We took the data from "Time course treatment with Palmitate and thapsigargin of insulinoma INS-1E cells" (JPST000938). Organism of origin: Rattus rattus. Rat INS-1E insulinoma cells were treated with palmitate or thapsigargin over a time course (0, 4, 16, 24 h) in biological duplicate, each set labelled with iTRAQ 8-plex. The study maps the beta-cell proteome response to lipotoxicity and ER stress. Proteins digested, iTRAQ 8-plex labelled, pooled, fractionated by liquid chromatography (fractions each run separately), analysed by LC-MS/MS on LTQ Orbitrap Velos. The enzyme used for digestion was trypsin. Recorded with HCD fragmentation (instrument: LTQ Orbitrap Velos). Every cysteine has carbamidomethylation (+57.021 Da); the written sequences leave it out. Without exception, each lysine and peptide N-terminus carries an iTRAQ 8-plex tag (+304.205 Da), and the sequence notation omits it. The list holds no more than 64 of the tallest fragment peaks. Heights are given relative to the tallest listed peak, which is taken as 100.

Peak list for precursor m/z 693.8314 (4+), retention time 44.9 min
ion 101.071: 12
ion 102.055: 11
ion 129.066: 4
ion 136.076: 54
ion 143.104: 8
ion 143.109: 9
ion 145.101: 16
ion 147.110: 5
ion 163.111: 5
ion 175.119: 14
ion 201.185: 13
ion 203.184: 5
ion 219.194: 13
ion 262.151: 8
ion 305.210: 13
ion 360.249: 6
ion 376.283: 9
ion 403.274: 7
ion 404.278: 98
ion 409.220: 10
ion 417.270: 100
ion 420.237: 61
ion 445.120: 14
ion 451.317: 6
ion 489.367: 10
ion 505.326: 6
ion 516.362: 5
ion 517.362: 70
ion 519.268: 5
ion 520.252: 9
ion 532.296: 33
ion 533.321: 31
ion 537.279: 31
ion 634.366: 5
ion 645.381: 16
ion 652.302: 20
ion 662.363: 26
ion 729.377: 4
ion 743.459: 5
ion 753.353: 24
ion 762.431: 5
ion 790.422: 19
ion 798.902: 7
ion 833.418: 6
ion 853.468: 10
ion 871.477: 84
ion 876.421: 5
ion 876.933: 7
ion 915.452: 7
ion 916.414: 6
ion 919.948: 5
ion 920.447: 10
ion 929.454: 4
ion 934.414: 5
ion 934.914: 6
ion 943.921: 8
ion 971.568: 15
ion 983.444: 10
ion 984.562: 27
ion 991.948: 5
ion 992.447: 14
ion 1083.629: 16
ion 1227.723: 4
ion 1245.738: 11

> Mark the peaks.
175.119: y1; 262.151: y2; 409.220: y3; 537.279: y4; 652.302: y5; 753.353: y6; 916.414: y7; 991.948: y16²⁺; 420.237: b1; 533.321: b2; 662.363: b3; 790.422: b4; 519.268: y4-H2O; 520.252: y4-NH3; 934.414: y15-H2O²⁺; 934.914: y15-NH3²⁺; 983.444: y16-NH3²⁺; 876.421: b12-H2O²⁺; 876.933: b12-NH3²⁺; 919.948: b13-H2O²⁺; 920.447: b13-NH3²⁺; 505.326: a2; 634.366: a3; 762.431: a4; 101.071: imm(Q); 102.055: imm(E); 136.076: imm(Y); 305.210: tag ion

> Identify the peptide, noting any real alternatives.
DLEQPPYRYESSSYTDQFSR (confident)

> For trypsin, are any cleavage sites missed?
1 missed: after R8.

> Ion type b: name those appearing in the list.
b1, b2, b3 and b4.

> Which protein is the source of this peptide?
Tight junction protein ZO-1 (Tjp1, A0A0G2K2P5, Rattus norvegicus), residues 1053 to 1072.